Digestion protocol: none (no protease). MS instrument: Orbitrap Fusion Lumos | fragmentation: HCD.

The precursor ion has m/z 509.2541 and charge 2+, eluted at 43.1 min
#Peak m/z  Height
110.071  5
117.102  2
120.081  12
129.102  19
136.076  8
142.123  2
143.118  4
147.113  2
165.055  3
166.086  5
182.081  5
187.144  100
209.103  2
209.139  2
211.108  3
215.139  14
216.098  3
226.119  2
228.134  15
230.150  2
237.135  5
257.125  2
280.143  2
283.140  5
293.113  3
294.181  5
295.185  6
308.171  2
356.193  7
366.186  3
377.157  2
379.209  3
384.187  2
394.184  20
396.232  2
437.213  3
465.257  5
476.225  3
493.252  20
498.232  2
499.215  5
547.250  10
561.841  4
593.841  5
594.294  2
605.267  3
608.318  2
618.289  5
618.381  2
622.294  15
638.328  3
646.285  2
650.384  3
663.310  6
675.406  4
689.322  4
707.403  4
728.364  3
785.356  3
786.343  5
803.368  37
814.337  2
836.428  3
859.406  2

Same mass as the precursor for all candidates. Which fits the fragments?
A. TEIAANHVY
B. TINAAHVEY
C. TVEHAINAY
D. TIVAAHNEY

Choice B (TINAAHVEY). b and y ions matched to peaks: 2 for A, 8 for B, 2 for C and 4 for D.

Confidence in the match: confident
Peak labels:
110.07,Imm-H
136.08,Imm-Y
182.08,y(1)
187.14,a(2)
209.10,int. AH
209.14,int. HV-CO
215.14,b(2)
228.13,int. IN
237.14,int. HV
257.13,int. NAA
293.11,y(2)-H2O
308.17,int. AHV
379.21,int. AAHV
394.18,int. NAAH
437.21,int. AHVE
547.25,y(4)
608.32,b(6)
618.29,y(5)
689.32,y(6)
785.36,y(7)-H2O
786.34,y(7)-NH3
803.37,y(7)
836.43,b(8)